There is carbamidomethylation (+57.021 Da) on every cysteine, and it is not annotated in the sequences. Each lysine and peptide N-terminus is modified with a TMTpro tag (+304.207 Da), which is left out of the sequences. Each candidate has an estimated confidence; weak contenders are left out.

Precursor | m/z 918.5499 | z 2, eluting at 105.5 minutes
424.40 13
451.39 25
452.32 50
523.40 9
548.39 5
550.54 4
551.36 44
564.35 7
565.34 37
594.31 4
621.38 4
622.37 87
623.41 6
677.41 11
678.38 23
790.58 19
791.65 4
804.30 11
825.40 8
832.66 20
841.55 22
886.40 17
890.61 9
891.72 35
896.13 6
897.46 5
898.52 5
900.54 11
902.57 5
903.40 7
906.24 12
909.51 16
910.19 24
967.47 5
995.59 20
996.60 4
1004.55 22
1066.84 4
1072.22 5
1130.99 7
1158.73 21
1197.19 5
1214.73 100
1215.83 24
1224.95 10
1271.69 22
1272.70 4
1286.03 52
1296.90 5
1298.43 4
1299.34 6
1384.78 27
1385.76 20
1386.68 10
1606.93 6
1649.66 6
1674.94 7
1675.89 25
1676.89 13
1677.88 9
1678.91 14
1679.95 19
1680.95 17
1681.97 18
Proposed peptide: FVAPLYYINK
Probability: 0.99
Chemical formula: C78[13C]14H140N14[15N]4O20
Share of listed intensity explained: 56%
Bond coverage: 8 of 9
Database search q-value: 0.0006
Protein: Sulfate transporter (SLC26A2, P50443)
Location: 583-592
Taxon: Homo sapiens
Residues whose order the peaks leave open: P4-L5
What each peak is: 424.40 [a1+]; 451.39 [y1+]; 452.32 [b1+]; 523.40 [a2+]; 548.39 [y2-NH3+]; 551.36 [b2+]; 565.34 [y2+]; 594.31 [a3+]; 622.37 [b3+]; 623.41 [b3+ M+1]; 678.38 [y3+]; 832.66 [b5+]; 841.55 [y4+]; 909.51 [p-H2O++]; 995.59 [b6+]; 996.60 [b6+ M+1]; 1004.55 [y5+]; 1158.73 [b7+]; 1214.73 [y7+]; 1215.83 [y7+ M+1]; 1271.69 [b8+]; 1272.70 [b8+ M+1]; 1384.78 [y9+]

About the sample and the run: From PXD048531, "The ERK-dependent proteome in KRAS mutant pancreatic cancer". The sample derives from Homo sapiens. The sample: material: cultured cells; health: pancreatic ductal adenocarcinoma (KRAS mutant); extract: total peptides (global proteome); multiplexed conditions: SCH772984 1 uM vs vehicle (DMSO), 1 h and 24 h; fraction: 15. Protein digestion was performed with trypsin. Instrument and fragmentation method: Orbitrap Fusion Lumos, CID. MS2 resolution: low (0.5 m/z tolerance).